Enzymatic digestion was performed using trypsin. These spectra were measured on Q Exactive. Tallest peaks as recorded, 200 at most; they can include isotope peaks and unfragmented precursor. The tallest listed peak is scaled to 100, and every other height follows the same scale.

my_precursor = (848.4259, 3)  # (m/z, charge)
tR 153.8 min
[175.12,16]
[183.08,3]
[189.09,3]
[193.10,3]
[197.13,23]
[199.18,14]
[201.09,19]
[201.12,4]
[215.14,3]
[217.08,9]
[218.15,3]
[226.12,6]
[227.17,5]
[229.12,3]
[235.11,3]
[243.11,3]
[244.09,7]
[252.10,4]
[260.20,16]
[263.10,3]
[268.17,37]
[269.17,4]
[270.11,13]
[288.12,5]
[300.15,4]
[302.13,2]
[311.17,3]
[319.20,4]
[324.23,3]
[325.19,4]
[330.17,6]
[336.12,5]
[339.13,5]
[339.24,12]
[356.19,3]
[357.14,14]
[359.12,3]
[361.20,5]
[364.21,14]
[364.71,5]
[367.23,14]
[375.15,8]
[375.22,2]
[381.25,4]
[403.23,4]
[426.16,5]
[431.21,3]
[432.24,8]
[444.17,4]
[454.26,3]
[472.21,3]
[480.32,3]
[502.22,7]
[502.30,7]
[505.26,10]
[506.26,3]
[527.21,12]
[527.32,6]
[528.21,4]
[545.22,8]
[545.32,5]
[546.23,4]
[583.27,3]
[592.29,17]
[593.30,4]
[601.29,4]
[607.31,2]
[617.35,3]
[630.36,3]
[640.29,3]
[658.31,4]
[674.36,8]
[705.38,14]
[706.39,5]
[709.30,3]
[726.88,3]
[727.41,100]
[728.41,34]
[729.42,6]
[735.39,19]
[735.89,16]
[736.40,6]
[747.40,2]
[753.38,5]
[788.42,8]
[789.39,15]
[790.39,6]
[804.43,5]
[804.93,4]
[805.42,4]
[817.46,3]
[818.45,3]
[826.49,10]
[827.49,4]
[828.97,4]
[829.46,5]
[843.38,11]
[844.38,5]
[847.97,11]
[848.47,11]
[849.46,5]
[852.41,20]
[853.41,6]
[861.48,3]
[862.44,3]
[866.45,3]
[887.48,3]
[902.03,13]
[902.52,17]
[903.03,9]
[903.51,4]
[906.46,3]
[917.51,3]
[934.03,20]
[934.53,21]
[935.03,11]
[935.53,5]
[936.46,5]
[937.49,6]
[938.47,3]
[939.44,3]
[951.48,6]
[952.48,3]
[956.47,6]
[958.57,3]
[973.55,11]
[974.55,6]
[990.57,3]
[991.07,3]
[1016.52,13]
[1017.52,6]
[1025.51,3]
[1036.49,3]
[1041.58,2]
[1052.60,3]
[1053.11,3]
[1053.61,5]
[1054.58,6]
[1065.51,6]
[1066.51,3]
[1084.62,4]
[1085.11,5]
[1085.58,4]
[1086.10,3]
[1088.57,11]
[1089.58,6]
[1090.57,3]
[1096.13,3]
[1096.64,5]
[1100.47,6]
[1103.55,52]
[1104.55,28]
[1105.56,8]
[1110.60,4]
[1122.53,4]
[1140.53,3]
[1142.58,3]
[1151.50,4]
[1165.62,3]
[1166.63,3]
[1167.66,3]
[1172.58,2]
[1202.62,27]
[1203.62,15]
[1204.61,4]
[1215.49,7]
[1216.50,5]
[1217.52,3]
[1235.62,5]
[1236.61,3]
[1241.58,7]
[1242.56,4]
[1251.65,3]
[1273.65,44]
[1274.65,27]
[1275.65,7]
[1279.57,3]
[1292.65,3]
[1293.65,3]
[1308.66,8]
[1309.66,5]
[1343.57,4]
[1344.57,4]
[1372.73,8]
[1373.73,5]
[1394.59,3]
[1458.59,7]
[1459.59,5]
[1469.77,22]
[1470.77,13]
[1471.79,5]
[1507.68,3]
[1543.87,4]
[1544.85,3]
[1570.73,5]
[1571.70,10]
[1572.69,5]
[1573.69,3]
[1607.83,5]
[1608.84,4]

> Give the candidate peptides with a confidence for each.
TDITDYKVEGIGYDFVPQVLDR - confident

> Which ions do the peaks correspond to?
y1 = 175.12, a2 = 189.09, b2 = 217.08, EGI internal = 300.15, VPQ internal = 325.19, b3 = 330.17, GYD internal = 336.12, y6^2+ = 364.21, y6^2+ isotope = 364.71, y3 = 403.23, b4 = 431.21, y4 = 502.30, DYKV internal = 506.26, b5 = 546.23, y5 = 630.36, b6 = 709.30, y6 = 727.41, y6 isotope = 728.41, y6 2nd isotope = 729.42, y7 = 826.49, y7 isotope = 827.49, b8 = 936.46, y8 = 973.55, y8 isotope = 974.55, b9 = 1065.51, b9 isotope = 1066.51, y9 = 1088.57, y9 isotope = 1089.58, y9 2nd isotope = 1090.57, b10 = 1122.53, b11 = 1235.62, y10 = 1251.65, b12 = 1292.65, b12 isotope = 1293.65, y11 = 1308.66, y11 isotope = 1309.66, b14 = 1570.73, y14 = 1607.83, y14 isotope = 1608.84

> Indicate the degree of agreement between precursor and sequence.
Expected m/z 848.4270; deviation -1.3 ppm.

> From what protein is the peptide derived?
Cystathionine beta-synthase (CYS4, P32582), residues 236 to 257.